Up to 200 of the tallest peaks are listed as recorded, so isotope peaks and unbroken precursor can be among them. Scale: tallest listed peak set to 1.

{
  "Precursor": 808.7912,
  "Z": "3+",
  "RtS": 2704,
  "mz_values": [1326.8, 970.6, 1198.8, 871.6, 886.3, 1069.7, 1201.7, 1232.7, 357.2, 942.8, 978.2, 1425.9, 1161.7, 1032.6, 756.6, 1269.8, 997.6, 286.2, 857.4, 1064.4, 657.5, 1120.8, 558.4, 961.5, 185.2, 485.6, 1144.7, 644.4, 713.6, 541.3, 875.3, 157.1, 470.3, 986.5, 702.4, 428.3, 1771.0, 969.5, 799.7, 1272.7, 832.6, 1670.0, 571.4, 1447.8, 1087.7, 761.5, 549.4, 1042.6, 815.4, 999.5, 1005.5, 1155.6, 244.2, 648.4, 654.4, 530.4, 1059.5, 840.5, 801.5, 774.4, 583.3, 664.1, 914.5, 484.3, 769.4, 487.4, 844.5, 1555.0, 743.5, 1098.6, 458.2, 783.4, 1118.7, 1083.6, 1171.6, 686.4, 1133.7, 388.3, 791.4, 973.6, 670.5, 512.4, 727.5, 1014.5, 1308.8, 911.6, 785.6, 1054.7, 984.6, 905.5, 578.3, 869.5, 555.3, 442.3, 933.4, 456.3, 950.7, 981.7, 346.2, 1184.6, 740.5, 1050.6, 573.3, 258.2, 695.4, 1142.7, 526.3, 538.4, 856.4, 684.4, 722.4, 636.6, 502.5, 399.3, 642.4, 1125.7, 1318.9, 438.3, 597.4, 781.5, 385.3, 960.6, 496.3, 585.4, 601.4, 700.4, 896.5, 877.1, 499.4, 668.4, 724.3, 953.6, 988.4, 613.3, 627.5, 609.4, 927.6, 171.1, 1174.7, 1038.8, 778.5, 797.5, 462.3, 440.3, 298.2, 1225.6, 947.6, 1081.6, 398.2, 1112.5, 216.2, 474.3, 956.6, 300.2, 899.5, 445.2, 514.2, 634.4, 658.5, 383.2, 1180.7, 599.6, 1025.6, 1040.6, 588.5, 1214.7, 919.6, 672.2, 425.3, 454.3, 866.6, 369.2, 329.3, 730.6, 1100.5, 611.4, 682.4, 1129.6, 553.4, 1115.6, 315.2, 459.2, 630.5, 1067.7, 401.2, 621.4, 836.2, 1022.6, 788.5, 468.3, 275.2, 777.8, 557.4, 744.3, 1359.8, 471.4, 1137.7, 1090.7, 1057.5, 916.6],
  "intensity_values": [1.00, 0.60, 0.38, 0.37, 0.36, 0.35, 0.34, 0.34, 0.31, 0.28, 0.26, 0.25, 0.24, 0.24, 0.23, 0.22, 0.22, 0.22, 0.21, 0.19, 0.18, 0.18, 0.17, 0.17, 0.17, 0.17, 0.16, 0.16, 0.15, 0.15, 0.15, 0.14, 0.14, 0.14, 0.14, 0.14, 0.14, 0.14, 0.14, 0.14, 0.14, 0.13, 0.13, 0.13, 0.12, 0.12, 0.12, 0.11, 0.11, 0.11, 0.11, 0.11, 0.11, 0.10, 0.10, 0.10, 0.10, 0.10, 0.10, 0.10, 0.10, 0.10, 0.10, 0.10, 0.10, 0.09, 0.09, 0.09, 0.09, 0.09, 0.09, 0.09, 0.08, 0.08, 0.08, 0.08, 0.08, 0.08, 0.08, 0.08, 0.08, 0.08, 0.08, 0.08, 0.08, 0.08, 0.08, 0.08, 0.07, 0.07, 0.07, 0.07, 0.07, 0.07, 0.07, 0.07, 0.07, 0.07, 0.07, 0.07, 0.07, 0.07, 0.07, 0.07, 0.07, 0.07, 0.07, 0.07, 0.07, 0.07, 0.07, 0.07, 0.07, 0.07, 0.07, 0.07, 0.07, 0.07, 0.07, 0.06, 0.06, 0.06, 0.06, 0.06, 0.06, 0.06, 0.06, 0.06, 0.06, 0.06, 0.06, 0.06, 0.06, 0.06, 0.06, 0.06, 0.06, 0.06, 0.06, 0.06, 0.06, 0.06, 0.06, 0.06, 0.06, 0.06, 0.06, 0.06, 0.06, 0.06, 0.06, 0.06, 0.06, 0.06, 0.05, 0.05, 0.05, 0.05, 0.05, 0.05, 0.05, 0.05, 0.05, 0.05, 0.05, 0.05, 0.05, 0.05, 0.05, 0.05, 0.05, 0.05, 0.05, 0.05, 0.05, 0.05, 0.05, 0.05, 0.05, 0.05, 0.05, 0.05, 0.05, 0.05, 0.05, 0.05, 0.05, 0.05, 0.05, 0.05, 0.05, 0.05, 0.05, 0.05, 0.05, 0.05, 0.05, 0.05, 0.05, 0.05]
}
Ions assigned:
- a2, 157.1
- b2, 185.2
- y4 2+, 244.2
- y2-NH3, 258.2
- y2, 275.2
- b3, 298.2
- y3, 388.3
- b4, 470.3
- b4 isotope, 471.4
- y4, 487.4
- b5, 541.3
- y5, 558.4
- b6, 654.4
- y6, 657.5
- y6 isotope, 658.5
- y13 2+, 664.1
- y14 2+, 713.6
- y7, 756.6
- y8, 871.6
- y17 2+, 886.3
- y18 2+, 942.8
- y9-NH3, 953.6
- y9, 970.6
- y19 2+, 978.2
- b9, 999.5
- y20 2+, 1064.4
- y10, 1069.7
- b10, 1098.6
- y21 2+, 1120.8
- b11, 1155.6
- y11, 1198.8
- y12, 1269.8
- y13, 1326.8
- y14, 1425.9
- y15, 1555.0
- y16, 1670.0
- y17, 1771.0
Top candidate: AILD[Carbamidomethyl]ALTDEVGAEVVDVVAVIKK (prob. 90%)
Chemical formula: C108H186N26O36; Monoisotopic mass: 2423.3523 Da; Neutral mass: 2423.352 Da; Residues whose order the peaks leave open: A1-I2

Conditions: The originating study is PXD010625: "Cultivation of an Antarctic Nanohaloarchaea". Sample details: run type: fraction series; organism: Candidatus Nanohaloarchaeum antarcticus with Halorubrum lacusprofundi (enrichment co-culture); material: cells (whole cell protein extract); extract: SDS-PAGE gel slice, in-gel trypsin digest; fraction: gel slice below 52 kDa. Protein digestion was performed with trypsin. The instrument in this experiment was Orbitrap Fusion Lumos. MS2 resolution: low (0.5 m/z tolerance).